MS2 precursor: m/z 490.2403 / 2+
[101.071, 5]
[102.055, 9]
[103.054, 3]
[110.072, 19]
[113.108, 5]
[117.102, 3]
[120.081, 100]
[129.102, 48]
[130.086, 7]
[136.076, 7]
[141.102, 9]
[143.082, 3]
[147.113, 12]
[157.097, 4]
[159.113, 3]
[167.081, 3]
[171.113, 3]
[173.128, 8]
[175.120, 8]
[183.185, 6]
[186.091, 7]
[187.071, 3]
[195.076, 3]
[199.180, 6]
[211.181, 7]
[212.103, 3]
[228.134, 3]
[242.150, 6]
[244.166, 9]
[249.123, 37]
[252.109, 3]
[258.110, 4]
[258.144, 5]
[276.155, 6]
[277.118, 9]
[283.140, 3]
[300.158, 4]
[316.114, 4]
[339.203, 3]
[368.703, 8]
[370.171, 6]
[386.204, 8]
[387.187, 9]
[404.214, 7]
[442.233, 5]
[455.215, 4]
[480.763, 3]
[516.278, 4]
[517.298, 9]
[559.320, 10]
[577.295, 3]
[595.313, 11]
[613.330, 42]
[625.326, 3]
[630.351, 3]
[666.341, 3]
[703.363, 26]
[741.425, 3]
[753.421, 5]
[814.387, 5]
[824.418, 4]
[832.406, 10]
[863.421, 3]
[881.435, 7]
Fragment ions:
y(1) +K 147.113
y(2) +E 276.155
y(3) +Q 404.214
y(4) +I 517.298
y(6) +GE 703.363
y(7) +E 832.406
b(2) +FE 277.118
y(1)-H2O 129.102
y(1)-NH3 130.086
y(2)-H2O 258.144
y(3)-H2O 386.204
y(3)-NH3 387.187
y(7)-H2O 814.387
a(2) 249.123
int EG 187.071
int IQ 242.150
int QE 258.110
int GEI 300.158
int EGE 316.114
immonium Q 101.071
immonium E 102.055
immonium F 120.081
First choice: FEGEIQEK (99%)
Species: Drosophila melanogaster | Measured neutral mass: 978.466 Da | Order taken from the database: G3-E4

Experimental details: The material is from Drosophila melanogaster. Digestion enzyme: trypsin. Note that the data were acquired on Q Exactive with HCD fragmentation.